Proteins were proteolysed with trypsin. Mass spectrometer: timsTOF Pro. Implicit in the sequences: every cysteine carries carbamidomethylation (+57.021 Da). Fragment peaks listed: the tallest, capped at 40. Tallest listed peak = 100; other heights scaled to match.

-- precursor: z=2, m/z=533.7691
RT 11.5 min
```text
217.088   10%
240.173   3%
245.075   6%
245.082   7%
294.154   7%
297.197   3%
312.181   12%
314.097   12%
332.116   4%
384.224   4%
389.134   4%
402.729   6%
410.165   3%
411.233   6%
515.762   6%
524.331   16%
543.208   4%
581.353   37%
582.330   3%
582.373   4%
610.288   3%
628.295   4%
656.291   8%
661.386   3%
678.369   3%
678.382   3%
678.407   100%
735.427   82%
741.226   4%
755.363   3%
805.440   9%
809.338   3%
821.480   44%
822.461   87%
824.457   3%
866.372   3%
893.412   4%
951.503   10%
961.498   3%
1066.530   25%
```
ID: DESGPGIVHR (firm)
PTMs: none | Monoisotopic mass: 1065.5203 Da | Error: +3.1 ppm | Explained intensity: 77% | Specificity: one end was not made by the enzyme | Order taken from the database: H9-R10
Fragment annotation:
```text
217.088   10% <n/a>
240.173   3% <n/a>
245.075   6% <b(2)>
245.082   7% <n/a>
294.154   7% <n/a>
297.197   3% <n/a>
312.181   12% <y(2)>
314.097   12% <b(3)-H2O>
332.116   4% <n/a>
384.224   4% <n/a>
389.134   4% <b(4)>
402.729   6% <y(8)-H2O^2>
410.165   3% <n/a>
411.233   6% <n/a>
515.762   6% <n/a>
524.331   16% <y(4)>
543.208   4% <b(6)>
581.353   37% <y(5)>
582.330   3% <n/a>
582.373   4% <n/a>
610.288   3% <n/a>
628.295   4% <a(7)>
656.291   8% <b(7)>
661.386   3% <y(6)-NH3>
678.369   3% <n/a>
678.382   3% <n/a>
678.407   100% <y(6)>
735.427   82% <y(7)>
741.226   4% <n/a>
755.363   3% <b(8)>
805.440   9% <y(8)-NH3>
809.338   3% <n/a>
821.480   44% <n/a>
822.461   87% <y(8)>
824.457   3% <n/a>
866.372   3% <n/a>
893.412   4% <n/a>
951.503   10% <y(9)>
961.498   3% <n/a>
1066.530   25% <prec>
```